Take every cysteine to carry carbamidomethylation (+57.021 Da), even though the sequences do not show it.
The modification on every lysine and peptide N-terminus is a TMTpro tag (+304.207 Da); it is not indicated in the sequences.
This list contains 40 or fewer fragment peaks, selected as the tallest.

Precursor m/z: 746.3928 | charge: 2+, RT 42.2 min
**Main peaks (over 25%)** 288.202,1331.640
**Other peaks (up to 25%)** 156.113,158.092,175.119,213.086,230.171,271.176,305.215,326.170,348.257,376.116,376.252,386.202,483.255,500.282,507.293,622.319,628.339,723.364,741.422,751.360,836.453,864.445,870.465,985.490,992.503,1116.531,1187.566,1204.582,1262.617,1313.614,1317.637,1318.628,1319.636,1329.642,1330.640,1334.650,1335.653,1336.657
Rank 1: AMDEIQPDLR
Probability correct: 0.99
Modifications: only the fixed ones | Elemental formula: C57[13C]7H107N15[15N]2O21S | Theoretical neutral mass: 1490.7724 Da | Precursor mass error: -0.9 ppm | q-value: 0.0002 | Observed mass: 1490.771 Da
Ion assignments: 158.092 y1-NH3 | 175.119 y1 | 213.086 PD internal | 271.176 y2-NH3 | 288.202 y2 | 305.215 cleaved tag | 326.170 PDL internal | 348.257 a1 | 376.116 MDE internal | 376.252 b1 | 386.202 y3-NH3 | 483.255 y4-NH3 | 500.282 y4 | 507.293 b2 | 622.319 b3 | 628.339 y5 | 723.364 a4 | 741.422 y6 | 751.360 b4 | 836.453 a5 | 864.445 b5 | 870.465 y7 | 985.490 y8 | 992.503 b6 | 1116.531 y9 | 1187.566 b8-NH3 | 1204.582 b8

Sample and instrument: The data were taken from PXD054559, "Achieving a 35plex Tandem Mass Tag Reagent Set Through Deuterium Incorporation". Sampled organism(s): Homo sapiens. Digestion: trypsin. The experiment used HCD for fragmentation.